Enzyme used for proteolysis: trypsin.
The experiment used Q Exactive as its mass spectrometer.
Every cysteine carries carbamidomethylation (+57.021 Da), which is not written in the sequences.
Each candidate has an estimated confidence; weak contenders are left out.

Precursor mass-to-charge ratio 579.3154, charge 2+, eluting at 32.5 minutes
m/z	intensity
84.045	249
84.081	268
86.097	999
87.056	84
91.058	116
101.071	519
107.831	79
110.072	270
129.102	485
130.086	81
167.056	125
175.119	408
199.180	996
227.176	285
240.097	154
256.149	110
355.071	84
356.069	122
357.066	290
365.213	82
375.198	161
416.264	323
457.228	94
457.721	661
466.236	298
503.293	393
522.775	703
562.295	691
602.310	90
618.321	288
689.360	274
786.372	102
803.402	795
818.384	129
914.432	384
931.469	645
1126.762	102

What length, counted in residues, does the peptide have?
Residue count: 10.

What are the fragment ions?
m/z 84.045: immonium E-H2O
m/z 84.081: immonium K-NH3
m/z 86.097: immonium L/I
m/z 87.056: immonium N
m/z 101.071: immonium Q
m/z 175.119: y1
m/z 199.180: a2
m/z 227.176: b2
m/z 375.198: y3
m/z 457.228: y8-H2O(2+)
m/z 457.721: y8-NH3(2+)
m/z 466.236: y8(2+)
m/z 503.293: y4
m/z 522.775: y9(2+)
m/z 618.321: y5
m/z 689.360: y6
m/z 786.372: y7-NH3
m/z 803.402: y7
m/z 914.432: y8-NH3
m/z 931.469: y8

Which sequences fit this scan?
1. LLQNADKAER [99%]